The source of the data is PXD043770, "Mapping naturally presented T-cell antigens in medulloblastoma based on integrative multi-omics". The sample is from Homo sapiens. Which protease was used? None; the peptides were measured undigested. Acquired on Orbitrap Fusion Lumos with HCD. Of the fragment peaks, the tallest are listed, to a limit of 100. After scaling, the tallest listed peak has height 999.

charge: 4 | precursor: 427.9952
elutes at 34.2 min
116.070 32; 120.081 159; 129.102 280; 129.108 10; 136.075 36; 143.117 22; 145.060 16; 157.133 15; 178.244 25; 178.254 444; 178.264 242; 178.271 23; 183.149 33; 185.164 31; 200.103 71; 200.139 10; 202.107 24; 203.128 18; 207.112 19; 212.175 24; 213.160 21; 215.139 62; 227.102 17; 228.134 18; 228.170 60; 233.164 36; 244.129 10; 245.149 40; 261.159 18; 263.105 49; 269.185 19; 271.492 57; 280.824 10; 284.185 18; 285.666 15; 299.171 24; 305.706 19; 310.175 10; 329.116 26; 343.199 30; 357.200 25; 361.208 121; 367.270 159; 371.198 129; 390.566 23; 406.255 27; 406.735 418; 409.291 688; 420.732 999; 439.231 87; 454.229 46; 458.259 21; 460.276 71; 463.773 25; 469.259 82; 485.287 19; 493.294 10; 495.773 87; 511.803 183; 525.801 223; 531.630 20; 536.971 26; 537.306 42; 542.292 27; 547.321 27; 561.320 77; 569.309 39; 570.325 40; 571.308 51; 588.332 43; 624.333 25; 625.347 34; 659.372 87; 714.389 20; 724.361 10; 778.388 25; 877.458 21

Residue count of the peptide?
The peptide is 15 residues long.

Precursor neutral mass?
By the relation M = (m/z − 1.00728) × 4, M is 1707.952 Da.

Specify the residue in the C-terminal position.
Valine, V.

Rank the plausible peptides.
{"RHGRAYVPIAQVKDV": "very strong, 99%"}

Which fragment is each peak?
361.21 = y3 | 460.28 = y4 | 588.33 = y5 | 659.37 = y6 | 371.20 = b6++ | 420.73 = b7++ | 280.82 = b7+++ | 469.26 = b8++ | 525.80 = b9++ | 561.32 = b10++ | 625.35 = b11++ | 343.20 = y3-H2O | 570.33 = y5-H2O | 571.31 = y5-NH3 | 285.67 = y5-H2O++ | 724.36 = b6-NH3 | 299.17 = int AQV | 136.08 = imm(Y)

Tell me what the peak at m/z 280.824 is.
The ion observed at m/z 280.824 is b7+++. It represents the first 7 residues (RHGRAYV), charge 3+.